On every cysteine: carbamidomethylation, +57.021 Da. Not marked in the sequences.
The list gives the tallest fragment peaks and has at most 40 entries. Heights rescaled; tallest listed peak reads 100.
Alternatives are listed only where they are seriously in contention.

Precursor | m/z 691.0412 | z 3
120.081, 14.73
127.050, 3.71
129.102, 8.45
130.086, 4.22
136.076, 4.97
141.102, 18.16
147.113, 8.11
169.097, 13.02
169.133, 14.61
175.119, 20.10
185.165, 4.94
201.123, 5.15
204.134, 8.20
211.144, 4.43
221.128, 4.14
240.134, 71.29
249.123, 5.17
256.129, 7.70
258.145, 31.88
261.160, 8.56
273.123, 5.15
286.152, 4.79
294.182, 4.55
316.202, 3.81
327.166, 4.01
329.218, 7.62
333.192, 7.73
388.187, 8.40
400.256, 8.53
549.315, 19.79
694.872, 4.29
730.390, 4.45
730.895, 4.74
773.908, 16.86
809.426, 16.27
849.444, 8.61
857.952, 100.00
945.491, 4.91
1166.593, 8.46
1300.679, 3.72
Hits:
1. GSLVPASAANLQAARDFVQR, probability 90%
Modified residues: none | Error: +2.3 ppm | Share of listed intensity explained: 74% | Bond coverage: 8 of 19 | Protein: Inter-alpha-trypsin inhibitor heavy chain H1 (ITIH1, A0A9L0S1S1) | Residues: 341-360 | Taxon: Equus caballus | Residues the ladder does not order: G1-L3, A9-D16, F17-Q19
Interpreted peaks: y16++ 857.952, b3-H2O 240.134, b3 258.145, y1 175.119, y4 549.315, internal PA-CO 141.102, y14++ 773.908, y15++ 809.426, imm F 120.081, internal PA 169.097, y16-NH3++ 849.444, internal PAS 256.129, internal SL 201.123, y8-NH3 945.491, y2-NH3 286.152, y13++ 13C 730.895, y13++ 730.390, y12++ 694.872, internal PASA 327.166, y11-NH3 1300.679, b2-H2O 127.050

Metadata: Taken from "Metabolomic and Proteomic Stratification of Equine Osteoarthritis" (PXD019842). The biological source of the sample is Equus caballus. Conditions of this sample: material: synovial fluid; extract: ProteoMiner depleted. Protease for the digest: trypsin. The spectra were recorded on Q Exactive.